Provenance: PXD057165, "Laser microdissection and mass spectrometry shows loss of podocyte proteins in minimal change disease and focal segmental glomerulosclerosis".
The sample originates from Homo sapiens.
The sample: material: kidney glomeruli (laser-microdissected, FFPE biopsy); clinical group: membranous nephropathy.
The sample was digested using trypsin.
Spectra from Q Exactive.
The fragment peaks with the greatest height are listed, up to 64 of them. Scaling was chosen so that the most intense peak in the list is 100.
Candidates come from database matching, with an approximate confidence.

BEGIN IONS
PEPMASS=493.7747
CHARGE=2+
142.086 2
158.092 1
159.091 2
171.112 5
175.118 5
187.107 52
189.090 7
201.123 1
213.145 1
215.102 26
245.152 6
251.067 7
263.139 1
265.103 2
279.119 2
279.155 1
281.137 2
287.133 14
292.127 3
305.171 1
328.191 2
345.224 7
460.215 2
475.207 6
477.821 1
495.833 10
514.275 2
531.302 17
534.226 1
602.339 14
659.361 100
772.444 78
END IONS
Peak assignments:
158.092 y1-NH3
159.091 immonium W
171.112 int(LG)
175.118 y1
187.107 a2
215.102 b2
345.224 y3
514.275 y4-NH3
531.302 y4
602.339 y5
659.361 y6
772.444 y7
First choice: DVLGAWGLR
Assignment confidence: very strong
Other possibilities: -
Modified residues: none
Molecular formula: C45H71N13O12
Theoretical neutral mass: 985.5345 Da
Error: +0.3 ppm
Share of listed intensity explained: 81%
From protein: Dendrin (DDN, O94850)
Position in protein: 280-288
Observed mass: 985.535 Da